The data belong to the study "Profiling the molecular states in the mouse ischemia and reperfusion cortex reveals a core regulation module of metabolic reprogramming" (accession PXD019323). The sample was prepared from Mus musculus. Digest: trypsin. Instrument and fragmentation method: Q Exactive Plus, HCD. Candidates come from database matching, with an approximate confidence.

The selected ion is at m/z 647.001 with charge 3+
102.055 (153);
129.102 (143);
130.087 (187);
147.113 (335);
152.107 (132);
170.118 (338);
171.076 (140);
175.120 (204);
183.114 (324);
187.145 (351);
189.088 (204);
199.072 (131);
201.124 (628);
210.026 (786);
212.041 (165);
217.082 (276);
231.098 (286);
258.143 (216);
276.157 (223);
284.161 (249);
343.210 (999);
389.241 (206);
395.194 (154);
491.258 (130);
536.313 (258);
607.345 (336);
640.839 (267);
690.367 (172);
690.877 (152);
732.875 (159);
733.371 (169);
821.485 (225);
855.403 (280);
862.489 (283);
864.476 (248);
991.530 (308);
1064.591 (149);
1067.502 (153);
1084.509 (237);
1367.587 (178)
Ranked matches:
1. ESLTEVSETVTQHK(hib)HK - 35%
Observed mass: 1937.981 Da
Peak assignments:
102.055 (153) a1;
129.102 (143) y1-H2O;
130.087 (187) y1-NH3;
147.113 (335) y1;
152.107 (132) none;
170.118 (338) none;
171.076 (140) none;
175.120 (204) none;
183.114 (324) none;
187.145 (351) none;
189.088 (204) a2;
199.072 (131) b2-H2O;
201.124 (628) none;
210.026 (786) none;
212.041 (165) none;
217.082 (276) b2;
231.098 (286) none;
258.143 (216) none;
276.157 (223) none;
284.161 (249) none;
343.210 (999) none;
389.241 (206) none;
395.194 (154) none;
491.258 (130) none;
536.313 (258) none;
607.345 (336) none;
640.839 (267) y10 2+;
690.367 (172) y11 2+;
690.877 (152) none;
732.875 (159) none;
733.371 (169) none;
821.485 (225) none;
855.403 (280) none;
862.489 (283) none;
864.476 (248) y6;
991.530 (308) none;
1064.591 (149) y8;
1067.502 (153) none;
1084.509 (237) none;
1367.587 (178) none